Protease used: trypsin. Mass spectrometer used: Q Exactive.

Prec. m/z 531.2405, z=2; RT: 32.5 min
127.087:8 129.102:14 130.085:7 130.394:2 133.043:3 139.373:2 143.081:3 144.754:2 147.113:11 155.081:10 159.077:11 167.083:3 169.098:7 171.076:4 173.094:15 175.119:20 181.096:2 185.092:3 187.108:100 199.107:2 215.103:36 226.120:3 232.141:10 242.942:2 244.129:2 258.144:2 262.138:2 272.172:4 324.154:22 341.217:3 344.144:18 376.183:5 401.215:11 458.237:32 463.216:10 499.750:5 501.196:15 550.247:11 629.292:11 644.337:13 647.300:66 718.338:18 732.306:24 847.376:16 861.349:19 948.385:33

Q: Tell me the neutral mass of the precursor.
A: 1060.466 Da = 2 × (m/z − 1.00728).

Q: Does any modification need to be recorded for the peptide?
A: No, there is none to report.

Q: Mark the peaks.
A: 147.11 = y1; 262.14 = y2; 376.18 = y3; 463.22 = y4; 550.25 = y5; 647.30 = y6; 324.15 = y6++; 718.34 = y7; 847.38 = y8; 215.10 = b2; 344.14 = b3; 129.10 = y1-H2O; 130.09 = y1-NH3; 244.13 = y2-H2O; 629.29 = y6-H2O; 187.11 = a2; 167.08 = internal PS-H2O; 169.10 = internal AP; 185.09 = internal PS; 501.20 = internal PSSND

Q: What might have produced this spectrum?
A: DVEAPSSNDK
Assignment confidence: 99%
Alternative assignments: -

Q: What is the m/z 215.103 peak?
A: What appears at m/z 215.103 is b2, namely the first 2 residues (DV), charge 1+.